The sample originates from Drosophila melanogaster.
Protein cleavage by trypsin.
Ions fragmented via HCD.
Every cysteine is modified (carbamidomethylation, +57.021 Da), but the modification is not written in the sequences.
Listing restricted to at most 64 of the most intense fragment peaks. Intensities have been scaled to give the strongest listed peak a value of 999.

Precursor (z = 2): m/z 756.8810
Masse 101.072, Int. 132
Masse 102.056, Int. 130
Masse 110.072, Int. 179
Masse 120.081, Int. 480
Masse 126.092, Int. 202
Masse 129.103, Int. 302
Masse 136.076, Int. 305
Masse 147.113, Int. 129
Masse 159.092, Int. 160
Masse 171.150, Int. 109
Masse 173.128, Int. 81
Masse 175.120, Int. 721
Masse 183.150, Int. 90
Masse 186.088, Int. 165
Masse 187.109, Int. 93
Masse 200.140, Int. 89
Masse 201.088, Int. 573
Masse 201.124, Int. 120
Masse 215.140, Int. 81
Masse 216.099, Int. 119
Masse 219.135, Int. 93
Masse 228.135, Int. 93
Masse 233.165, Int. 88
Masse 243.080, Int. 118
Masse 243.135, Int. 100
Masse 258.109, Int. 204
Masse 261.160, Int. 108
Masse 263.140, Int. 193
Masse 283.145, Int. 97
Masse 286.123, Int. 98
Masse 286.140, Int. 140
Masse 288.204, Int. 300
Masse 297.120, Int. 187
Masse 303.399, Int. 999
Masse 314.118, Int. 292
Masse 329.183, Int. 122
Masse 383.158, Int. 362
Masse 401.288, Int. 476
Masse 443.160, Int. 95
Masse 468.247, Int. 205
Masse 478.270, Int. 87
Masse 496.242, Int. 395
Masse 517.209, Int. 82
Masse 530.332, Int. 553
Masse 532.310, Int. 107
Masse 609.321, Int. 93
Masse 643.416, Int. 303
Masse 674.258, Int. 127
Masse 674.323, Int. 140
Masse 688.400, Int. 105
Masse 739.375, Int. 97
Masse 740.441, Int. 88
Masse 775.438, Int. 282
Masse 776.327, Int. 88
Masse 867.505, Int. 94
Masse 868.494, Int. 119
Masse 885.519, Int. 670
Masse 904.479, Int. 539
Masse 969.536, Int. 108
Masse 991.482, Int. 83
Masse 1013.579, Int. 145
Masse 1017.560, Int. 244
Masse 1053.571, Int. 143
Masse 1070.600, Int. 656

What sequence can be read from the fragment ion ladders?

Converting the precursor at m/z 756.8810 (2+) to neutral mass gives 1511.747 Da.

y series | from C-terminus | start H2O + H+ (19.018):
y1 175.120: +156.102 = R
y2 288.204: +113.084 = L/I
y3 401.288: +113.084 = L/I
y4 530.332: +129.044 = E
y5 643.416: +113.084 = L/I
y7 885.519: +242.103 = a gap that may be N + Q (this step gives no order)
y8 1013.579: +128.060 = Q
y9 1070.600: +57.021 = G
Delta mass, final y ion to intact peptide (MH+): 442.15 = unidentified residues

Take a proton (1.007) as the start and read the b series from the N-terminus:
b ion 243.080: +242.073 = unidentified residues
b ion 314.118: +71.038 = A
b ion 443.160: +129.042 = E

These singly charged ions give only part of the sequence: {242.073}AEGQ{242.103}LELLR. I and L are not distinguished.

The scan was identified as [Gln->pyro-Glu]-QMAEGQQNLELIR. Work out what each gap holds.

242.073 Da is [Gln->pyro-Glu]-QM, whose residues add up to 242.073.
242.103 Da is QN, whose residues add up to 242.102.
The peptide's calculated mass is 1511.740 Da.

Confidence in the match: 99%
Annotation:
Imm-Q: 101.072
Imm-E: 102.056
y1+: 175.120
b2+: 243.080
int AEG: 258.109
a3+: 286.123
y2+: 288.204
b3+: 314.118
y3+: 401.288
b4+: 443.160
y4+: 530.332
y5+: 643.416
y7-H2O+: 867.505
y7-NH3+: 868.494
y7+: 885.519
y8+: 1013.579
y9-NH3+: 1053.571
y9+: 1070.600